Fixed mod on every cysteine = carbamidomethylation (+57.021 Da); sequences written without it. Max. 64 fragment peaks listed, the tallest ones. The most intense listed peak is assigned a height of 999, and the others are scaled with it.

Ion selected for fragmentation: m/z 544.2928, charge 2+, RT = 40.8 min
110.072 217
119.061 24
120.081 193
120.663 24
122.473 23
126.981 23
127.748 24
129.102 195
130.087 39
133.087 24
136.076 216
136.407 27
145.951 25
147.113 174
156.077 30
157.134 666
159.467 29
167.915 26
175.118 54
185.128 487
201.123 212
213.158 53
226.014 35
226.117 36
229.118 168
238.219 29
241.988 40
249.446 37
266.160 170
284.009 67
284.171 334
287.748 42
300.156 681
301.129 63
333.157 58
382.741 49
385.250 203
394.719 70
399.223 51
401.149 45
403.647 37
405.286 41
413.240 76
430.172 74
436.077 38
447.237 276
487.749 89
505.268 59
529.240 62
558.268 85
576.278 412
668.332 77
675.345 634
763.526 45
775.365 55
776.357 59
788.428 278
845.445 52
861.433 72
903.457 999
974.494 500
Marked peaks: 147.11 y1, 284.17 y2, 447.24 y3, 576.28 y4, 675.35 y5, 788.43 y6, 394.72 y6 2+, 903.46 y7, 974.49 y8, 487.75 y8 2+, 185.13 b2, 300.16 b3, 413.24 b4, 129.10 y1-H2O, 130.09 y1-NH3, 266.16 y2-H2O, 558.27 y4-H2O, 157.13 a2, 201.12 int. DL-CO, 213.16 int. LV, 229.12 int. DL, 301.13 int. YH, 399.22 int. ADLV, 430.17 int. EYH, 505.27 int. LVEY, 529.24 int. VEYH, 110.07 imm. H, 136.08 imm. Y
Best hit: LADLVEYHK
Est. probability: 0.99
Modifications: none | Molecular formula: C50H78N12O15 | Theoretical neutral mass: 1086.5710 Da | Precursor mass error: +0.1 ppm | Bond coverage: 8 of 8 | Neutral mass: 1086.571 Da | Stretches of unproven order: none

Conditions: The sample under study is from Homo sapiens. The method of fragmentation was HCD.